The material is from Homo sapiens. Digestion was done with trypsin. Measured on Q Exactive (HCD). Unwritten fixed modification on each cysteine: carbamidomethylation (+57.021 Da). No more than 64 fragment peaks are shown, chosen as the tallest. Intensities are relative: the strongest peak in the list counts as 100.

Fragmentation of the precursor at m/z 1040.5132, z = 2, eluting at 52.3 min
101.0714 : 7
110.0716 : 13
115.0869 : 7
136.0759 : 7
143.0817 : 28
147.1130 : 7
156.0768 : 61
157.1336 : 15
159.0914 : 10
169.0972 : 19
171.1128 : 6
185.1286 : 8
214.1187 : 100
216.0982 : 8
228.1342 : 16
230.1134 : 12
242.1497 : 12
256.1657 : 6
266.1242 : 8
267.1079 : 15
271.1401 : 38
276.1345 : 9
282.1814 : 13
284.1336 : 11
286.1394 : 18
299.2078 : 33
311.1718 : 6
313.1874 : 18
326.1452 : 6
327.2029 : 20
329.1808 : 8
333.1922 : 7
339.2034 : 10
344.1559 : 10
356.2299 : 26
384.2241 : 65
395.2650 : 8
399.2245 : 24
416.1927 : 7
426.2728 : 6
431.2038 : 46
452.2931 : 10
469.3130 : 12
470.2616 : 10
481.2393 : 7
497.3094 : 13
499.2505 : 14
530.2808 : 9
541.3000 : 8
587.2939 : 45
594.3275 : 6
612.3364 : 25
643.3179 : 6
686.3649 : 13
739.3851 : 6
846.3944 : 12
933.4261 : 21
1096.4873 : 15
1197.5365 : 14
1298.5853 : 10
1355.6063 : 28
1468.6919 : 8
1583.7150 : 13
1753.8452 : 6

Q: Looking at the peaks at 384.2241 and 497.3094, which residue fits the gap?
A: A gap of 113.0853 fits leucine or isoleucine (L/I), residue mass 113.0841.

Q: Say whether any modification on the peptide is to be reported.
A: No, there is none to report.

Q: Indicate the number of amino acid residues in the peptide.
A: It has 20 residues.

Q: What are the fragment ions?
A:
ion	m/z
imm. Q	101.07
imm. H	110.07
a2	115.09
imm. Y	136.08
b2	143.08
y1	156.08
int. AI-CO	157.13
int. IG	171.11
int. AI	185.13
b3	214.12
int. AIG	242.15
int. AAI	256.17
y2-H2O	266.12
y2-NH3	267.11
int. FQ	276.13
y2	284.13
int. GID	286.14
a4	299.21
int. AAIG	313.19
b4	327.20
a5	356.23
b5	384.22
int. IGID	399.22
y3	431.20
a6	469.31
b6	497.31
y5	587.29
b7-H2O	594.33
b7	612.34
y6	686.36
y7	846.39
y8	933.43
y9	1096.49
y10	1197.54
y11	1298.59
y12	1355.61
y13	1468.69
y14	1583.72

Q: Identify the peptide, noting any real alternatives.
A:
1. AAAIGIDLGTTYSCVGVFQH: 99%

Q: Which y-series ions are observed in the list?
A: y1, y2, y3, y5, y6, y7, y8, y9, y10, y11, y12, y13 and y14.

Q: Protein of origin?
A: Heat shock 70 kDa protein 1A (HSPA1A, P0DMV8), residues 4 to 23.

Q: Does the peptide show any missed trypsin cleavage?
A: Missed cleavages: none.